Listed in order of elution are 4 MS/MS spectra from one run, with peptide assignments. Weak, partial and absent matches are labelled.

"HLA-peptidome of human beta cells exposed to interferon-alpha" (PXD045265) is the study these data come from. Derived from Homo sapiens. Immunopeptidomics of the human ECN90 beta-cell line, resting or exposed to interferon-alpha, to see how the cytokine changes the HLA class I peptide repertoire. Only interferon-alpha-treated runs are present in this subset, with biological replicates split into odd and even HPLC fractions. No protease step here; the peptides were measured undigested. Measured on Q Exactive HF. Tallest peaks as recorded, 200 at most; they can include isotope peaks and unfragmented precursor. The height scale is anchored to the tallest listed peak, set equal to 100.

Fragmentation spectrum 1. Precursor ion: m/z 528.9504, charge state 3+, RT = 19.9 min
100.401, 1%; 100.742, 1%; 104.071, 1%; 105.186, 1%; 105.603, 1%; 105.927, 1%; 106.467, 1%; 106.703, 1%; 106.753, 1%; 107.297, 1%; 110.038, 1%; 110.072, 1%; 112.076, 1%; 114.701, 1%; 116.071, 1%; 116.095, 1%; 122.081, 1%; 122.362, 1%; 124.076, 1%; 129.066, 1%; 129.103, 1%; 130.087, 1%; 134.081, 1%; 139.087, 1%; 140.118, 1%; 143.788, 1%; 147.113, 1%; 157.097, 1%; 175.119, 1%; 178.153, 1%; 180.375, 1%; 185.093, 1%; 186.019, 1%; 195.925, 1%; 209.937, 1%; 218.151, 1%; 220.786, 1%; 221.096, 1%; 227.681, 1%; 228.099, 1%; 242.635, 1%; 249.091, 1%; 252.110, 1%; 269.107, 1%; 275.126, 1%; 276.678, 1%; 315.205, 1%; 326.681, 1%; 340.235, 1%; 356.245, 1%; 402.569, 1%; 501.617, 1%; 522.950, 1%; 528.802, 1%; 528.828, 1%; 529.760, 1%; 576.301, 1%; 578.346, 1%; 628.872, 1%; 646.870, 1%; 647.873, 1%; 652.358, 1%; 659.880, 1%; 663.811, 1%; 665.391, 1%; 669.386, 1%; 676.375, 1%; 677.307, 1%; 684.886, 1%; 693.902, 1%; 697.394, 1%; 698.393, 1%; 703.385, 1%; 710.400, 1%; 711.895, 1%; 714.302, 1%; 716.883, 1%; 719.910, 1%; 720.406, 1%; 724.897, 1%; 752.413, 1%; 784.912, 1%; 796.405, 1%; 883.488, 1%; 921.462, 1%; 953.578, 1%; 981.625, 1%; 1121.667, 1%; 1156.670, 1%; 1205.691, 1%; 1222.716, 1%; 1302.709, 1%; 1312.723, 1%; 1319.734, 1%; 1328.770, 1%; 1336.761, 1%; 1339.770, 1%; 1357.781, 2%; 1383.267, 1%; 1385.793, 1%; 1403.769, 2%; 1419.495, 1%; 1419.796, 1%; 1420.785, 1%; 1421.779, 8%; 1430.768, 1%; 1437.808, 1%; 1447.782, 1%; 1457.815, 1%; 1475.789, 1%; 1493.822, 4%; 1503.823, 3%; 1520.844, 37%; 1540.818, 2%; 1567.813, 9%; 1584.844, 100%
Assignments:
m/z 652.358: y5
m/z 326.681: y5(2+)
m/z 1121.667: y9
m/z 1222.716: y10 +T
m/z 1336.761: y11 +N
m/z 1437.808: y12 +T
m/z 249.091: b2 +M(ox)T
m/z 1403.769: b12
m/z 1205.691: y10-NH3
m/z 1319.734: y11-NH3
m/z 659.880: y11-H2O(2+)
m/z 1419.796: y12-H2O
m/z 710.400: y12-H2O(2+)
m/z 185.093: b2-CH4SO
m/z 1339.770: b12-CH4SO
m/z 221.096: a2
m/z 522.950: precursor-H2O(3+)
m/z 1584.844: precursor
Proposed peptide: M(ox)TNTKGKRRGTRY
Confidence: 60%

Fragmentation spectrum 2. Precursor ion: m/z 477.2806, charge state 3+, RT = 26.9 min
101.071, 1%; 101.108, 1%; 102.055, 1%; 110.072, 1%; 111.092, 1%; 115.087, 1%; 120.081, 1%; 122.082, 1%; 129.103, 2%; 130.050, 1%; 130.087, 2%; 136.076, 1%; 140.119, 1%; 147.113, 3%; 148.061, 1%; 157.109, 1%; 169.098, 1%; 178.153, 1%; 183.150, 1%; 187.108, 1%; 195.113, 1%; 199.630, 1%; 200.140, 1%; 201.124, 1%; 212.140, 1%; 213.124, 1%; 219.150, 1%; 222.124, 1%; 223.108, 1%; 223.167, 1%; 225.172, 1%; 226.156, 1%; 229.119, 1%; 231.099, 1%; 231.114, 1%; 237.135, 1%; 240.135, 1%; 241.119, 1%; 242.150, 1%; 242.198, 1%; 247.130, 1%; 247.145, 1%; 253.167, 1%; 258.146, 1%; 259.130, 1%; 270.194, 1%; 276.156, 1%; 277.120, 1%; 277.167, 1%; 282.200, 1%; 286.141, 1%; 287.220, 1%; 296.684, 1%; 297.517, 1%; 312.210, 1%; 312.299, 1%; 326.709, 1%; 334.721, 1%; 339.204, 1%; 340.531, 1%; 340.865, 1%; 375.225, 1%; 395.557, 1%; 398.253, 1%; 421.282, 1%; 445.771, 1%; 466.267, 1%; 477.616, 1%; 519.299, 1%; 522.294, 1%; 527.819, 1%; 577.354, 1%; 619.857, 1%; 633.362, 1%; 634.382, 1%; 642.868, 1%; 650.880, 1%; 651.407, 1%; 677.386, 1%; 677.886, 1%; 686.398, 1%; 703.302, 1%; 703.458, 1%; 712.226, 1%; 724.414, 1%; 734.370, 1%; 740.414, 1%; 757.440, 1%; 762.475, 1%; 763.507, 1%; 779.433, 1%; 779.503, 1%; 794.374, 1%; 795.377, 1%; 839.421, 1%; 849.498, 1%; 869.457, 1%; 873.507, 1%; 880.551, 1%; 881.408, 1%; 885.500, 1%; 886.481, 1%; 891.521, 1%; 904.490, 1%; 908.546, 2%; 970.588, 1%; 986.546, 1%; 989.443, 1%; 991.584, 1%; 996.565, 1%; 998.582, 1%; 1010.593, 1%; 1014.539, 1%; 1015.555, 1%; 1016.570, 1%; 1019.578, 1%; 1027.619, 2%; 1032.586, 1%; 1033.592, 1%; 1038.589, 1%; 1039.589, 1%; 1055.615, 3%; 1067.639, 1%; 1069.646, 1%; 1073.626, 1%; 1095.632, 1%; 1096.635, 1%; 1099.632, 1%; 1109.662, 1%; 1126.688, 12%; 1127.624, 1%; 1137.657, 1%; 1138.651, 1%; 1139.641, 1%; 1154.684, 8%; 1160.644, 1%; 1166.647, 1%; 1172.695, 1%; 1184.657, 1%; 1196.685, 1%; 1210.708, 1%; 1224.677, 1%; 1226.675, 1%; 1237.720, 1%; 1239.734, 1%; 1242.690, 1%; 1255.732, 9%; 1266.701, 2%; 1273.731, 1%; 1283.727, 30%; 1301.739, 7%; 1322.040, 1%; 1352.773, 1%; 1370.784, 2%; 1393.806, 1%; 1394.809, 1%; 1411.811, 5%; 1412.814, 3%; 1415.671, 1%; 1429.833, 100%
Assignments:
m/z 147.113: y1 +K
m/z 276.156: y2 +E
m/z 375.225: y3 +V
m/z 522.294: y4 +F
m/z 779.433: y6 +KE
m/z 1032.586: y8 +PR
m/z 1160.644: y9 +Q
m/z 1273.731: y10 +L
m/z 270.194: b2 +RL
m/z 398.253: b3 +Q
m/z 199.630: b3(2+)
m/z 651.407: b5 +PR
m/z 779.503: b6 +K
m/z 908.546: b7 +E
m/z 1055.615: b8 +F
m/z 1154.684: b9 +V
m/z 1283.727: b10 +E
m/z 129.103: y1-H2O
m/z 130.087: y1-NH3
m/z 258.146: y2-H2O
m/z 259.130: y2-NH3
m/z 1015.555: y8-NH3
m/z 1255.732: y10-H2O
m/z 253.167: b2-NH3
m/z 634.382: b5-NH3
m/z 762.475: b6-NH3
m/z 891.521: b7-NH3
m/z 445.771: b7-H2O(2+)
m/z 1038.589: b8-NH3
m/z 1137.657: b9-NH3
m/z 1266.701: b10-NH3
m/z 633.362: b10-H2O(2+)
m/z 242.198: a2
m/z 880.551: a7
m/z 1027.619: a8
m/z 1126.688: a9
m/z 1429.833: precursor
m/z 339.204: internal LQP
m/z 757.440: internal PRKEFV
m/z 101.071: imm(Q)
m/z 101.108: imm(K)
m/z 102.055: imm(E)
m/z 120.081: imm(F)
m/z 1033.592: y8 isotope
m/z 1039.589: b8-NH3 isotope
m/z 1138.651: b9-NH3 isotope
Proposed peptide: RLQPRKEFVEK
Confidence: 90%
Bonds covered: 9 of 10

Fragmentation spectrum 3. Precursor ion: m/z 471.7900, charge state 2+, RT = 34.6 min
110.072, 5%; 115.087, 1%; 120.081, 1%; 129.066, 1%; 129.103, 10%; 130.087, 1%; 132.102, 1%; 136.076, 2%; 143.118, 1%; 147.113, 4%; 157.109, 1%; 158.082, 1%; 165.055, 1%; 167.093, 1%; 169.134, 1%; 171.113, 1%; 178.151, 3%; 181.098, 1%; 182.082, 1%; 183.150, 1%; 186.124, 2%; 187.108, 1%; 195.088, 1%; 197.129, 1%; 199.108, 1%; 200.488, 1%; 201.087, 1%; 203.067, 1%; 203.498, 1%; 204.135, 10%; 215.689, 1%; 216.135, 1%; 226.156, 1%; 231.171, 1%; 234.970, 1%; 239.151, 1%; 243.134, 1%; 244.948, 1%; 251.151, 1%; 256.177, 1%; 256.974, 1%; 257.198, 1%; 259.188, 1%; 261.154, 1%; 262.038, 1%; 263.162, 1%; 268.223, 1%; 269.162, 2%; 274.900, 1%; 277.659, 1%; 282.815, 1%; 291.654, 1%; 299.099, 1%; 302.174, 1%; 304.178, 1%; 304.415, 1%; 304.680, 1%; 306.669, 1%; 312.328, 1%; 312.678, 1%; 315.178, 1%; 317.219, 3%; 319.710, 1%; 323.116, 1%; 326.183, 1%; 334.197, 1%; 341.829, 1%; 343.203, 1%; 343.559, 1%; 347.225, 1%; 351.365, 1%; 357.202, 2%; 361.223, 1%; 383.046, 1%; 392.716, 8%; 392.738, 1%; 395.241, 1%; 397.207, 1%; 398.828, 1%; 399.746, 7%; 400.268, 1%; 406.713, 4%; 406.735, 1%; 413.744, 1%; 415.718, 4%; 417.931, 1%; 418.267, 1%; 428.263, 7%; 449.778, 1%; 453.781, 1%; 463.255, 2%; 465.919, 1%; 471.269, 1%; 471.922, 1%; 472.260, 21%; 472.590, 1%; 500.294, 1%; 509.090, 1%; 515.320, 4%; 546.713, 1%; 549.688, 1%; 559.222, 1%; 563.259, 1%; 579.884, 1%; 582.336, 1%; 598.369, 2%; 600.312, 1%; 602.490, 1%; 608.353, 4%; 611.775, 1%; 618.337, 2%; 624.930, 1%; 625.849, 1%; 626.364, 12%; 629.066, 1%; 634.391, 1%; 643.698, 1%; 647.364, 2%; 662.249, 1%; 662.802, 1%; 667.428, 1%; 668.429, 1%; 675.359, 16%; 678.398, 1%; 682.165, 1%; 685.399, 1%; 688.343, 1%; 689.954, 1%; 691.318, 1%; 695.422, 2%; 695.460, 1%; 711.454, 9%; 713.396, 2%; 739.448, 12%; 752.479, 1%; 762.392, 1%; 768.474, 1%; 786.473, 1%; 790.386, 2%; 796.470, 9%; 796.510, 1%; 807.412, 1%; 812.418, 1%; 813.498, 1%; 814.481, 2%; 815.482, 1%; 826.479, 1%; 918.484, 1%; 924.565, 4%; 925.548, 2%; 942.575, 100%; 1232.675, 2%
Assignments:
m/z 147.113: y1 +K
m/z 204.135: y2 +G
m/z 317.219: y3 +L
m/z 418.267: y4 +T
m/z 515.320: y5 +P
m/z 786.473: y8 +TGI
m/z 315.178: b3 +RTG
m/z 428.263: b4 +I
m/z 263.162: b5(2+) +P
m/z 626.364: b6 +T
m/z 739.448: b7 +L
m/z 796.470: b8 +G
m/z 129.103: y1-H2O
m/z 130.087: y1-NH3
m/z 186.124: y2-H2O
m/z 187.108: y2-NH3
m/z 608.353: b6-H2O
m/z 304.680: b6-H2O(2+)
m/z 361.223: b7-H2O(2+)
m/z 400.268: a4
m/z 598.369: a6
m/z 711.454: a7
m/z 768.474: a8
m/z 942.575: precursor
Proposed peptide: RTGIPTLGK
Confidence: 99%
Bonds covered: 7 of 8

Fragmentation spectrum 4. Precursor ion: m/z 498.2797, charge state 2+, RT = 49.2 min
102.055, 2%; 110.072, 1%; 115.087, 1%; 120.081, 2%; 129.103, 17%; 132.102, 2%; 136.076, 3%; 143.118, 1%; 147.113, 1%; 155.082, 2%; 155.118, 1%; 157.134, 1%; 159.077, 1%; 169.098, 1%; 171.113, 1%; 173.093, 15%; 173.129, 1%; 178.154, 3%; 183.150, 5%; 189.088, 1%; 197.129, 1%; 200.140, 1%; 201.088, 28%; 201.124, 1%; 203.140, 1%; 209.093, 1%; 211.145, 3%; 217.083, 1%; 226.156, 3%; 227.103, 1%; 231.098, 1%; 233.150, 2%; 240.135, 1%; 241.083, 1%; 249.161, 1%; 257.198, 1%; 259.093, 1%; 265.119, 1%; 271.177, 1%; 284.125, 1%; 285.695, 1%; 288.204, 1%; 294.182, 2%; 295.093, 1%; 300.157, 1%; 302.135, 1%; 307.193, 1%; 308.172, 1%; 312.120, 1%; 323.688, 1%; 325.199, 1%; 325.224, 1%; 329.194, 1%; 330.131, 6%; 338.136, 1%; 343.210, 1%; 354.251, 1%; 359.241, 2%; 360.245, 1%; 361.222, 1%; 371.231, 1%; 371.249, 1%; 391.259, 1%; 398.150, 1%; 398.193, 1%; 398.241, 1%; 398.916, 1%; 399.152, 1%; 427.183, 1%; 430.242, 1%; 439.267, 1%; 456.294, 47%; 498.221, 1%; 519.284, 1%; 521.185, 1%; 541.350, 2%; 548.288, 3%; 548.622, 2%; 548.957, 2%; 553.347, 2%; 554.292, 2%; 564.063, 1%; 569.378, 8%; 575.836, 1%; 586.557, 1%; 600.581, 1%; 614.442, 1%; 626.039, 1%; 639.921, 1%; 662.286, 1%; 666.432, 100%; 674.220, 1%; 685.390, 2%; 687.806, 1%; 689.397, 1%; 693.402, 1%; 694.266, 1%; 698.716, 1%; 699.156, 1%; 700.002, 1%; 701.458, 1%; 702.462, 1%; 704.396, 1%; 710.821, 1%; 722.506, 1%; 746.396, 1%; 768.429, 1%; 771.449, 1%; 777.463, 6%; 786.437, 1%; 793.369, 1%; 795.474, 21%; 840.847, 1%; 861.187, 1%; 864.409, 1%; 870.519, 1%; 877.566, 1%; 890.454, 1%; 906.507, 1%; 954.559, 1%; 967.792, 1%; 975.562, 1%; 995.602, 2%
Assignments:
m/z 132.102: y1 +I
m/z 288.204: y2 +R
m/z 359.241: y3 +A
m/z 456.294: y4 +P
m/z 569.378: y5 +L
m/z 666.432: y6 +P
m/z 795.474: y7 +E
m/z 398.241: y7(2+)
m/z 201.088: b2 +AE
m/z 330.131: b3 +E
m/z 427.183: b4 +P
m/z 271.177: y2-NH3
m/z 439.267: y4-NH3
m/z 777.463: y7-H2O
m/z 906.507: y8-H2O
m/z 312.120: b3-H2O
m/z 173.093: a2
m/z 302.135: a3
m/z 169.098: internal PA
m/z 183.150: internal PL-CO
m/z 209.093: internal EP-H2O
m/z 211.145: internal PL
m/z 227.103: internal EP
m/z 231.098: internal EE-CO
m/z 241.083: internal EE-H2O
m/z 259.093: internal EE
m/z 325.199: internal PAR
m/z 102.055: imm(E)
m/z 360.245: y3 isotope
Proposed peptide: AEEPLPARI
Confidence: 99%
Bonds covered: 7 of 8